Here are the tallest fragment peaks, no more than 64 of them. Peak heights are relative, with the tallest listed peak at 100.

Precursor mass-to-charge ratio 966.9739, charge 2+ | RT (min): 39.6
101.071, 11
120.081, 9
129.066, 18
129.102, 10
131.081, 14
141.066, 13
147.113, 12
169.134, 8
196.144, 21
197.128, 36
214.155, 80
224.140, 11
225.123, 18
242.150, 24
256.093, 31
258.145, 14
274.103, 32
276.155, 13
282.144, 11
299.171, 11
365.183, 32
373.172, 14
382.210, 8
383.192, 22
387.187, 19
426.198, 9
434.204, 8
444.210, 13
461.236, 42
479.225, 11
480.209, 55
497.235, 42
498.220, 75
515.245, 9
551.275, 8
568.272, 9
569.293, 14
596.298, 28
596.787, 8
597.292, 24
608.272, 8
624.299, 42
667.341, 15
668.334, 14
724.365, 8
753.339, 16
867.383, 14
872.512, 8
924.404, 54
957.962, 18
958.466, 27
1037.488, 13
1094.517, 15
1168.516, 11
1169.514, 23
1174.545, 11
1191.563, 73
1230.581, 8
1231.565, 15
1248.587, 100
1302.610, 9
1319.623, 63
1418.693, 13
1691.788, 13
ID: QIGTDVAGPGLGNEYGQEK
Estimated confidence: 0.99
Also possible: none
Theoretical neutral mass: 1931.9225 Da; Bond coverage: 15 of 18; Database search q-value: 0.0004; Organism: Drosophila melanogaster
Ions assigned: a1 = 101.071 | int AG = 129.066 | y1-H2O = 129.102 | y1 = 147.113 | a2 = 214.155 | b2-H2O = 224.140 | b2-NH3 = 225.123 | b2 = 242.150 | int GTD-H2O = 256.093 | y2-H2O = 258.145 | int GTD = 274.103 | y2 = 276.155 | b3-NH3 = 282.144 | b3 = 299.171 | int GTDV = 373.172 | b4-H2O = 382.210 | b4-NH3 = 383.192 | y3-NH3 = 387.187 | y4-NH3 = 444.210 | y4 = 461.236 | b5-H2O = 497.235 | b5-NH3 = 498.220 | b5 = 515.245 | int PGLGNE = 568.272 | b6-H2O = 596.298 | b6-NH3 = 597.292 | y5 = 624.299 | b7-H2O = 667.341 | b8-H2O = 724.365 | y6 = 753.339 | y7 = 867.383 | y8 = 924.404 | p-H2O++ = 957.962 | p-H2O++ isotope = 958.466 | y9 = 1037.488 | y10 = 1094.517 | y11-NH3 = 1174.545 | y11 = 1191.563 | y12-H2O = 1230.581 | y12-NH3 = 1231.565 | y12 = 1248.587 | y13 = 1319.623 | y14 = 1418.693 | y17 = 1691.788

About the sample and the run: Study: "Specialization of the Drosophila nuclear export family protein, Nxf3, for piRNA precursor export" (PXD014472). The biological material was derived from Drosophila melanogaster. The study asks how piRNA precursors from dual-strand clusters in Drosophila ovaries are exported from the nucleus, and identifies Bootlegger and Nxf3 as required factors. Nxf3 was immunoprecipitated from wild-type ovaries and its co-purifying proteins were identified by mass spectrometry. Recorded for this sample: strain: w1118; material: ovary; genotype: wild type (control); time: 3-5 days old; treatment: Nxf3 immunoprecipitation; extract: anti-Nxf3 immunoprecipitate, on-bead trypsin digest. Cleaved with trypsin. Run on Q Exactive HF, fragmented with HCD.